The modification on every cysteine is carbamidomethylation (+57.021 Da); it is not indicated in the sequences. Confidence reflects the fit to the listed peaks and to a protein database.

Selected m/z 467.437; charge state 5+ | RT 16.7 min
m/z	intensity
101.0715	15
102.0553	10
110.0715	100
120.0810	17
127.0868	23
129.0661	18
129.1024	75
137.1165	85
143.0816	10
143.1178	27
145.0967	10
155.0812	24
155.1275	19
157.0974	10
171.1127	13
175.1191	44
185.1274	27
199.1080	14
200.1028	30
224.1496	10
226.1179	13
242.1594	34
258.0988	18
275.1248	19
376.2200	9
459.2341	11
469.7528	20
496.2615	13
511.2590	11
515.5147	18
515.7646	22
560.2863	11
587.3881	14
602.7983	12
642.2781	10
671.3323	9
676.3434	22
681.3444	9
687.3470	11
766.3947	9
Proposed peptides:
  HHPEHFSGRPREDRVPHSR | 60%
  something else | 40%
Ions assigned: 102.0553 (E immonium); 110.0715 (H immonium); 120.0810 (F immonium); 175.1191 (y1); 275.1248 (b2); 376.2200 (y6(2+)); 496.2615 (y4); 766.3947 (y13-NH3(2+))

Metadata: In terms of species, the sample is from Homo sapiens. Experimental condition: material: breast tumour tissue (FFPE) spiked with super-SILAC mix. enzyme=trypsin. The fragmentation method was HCD.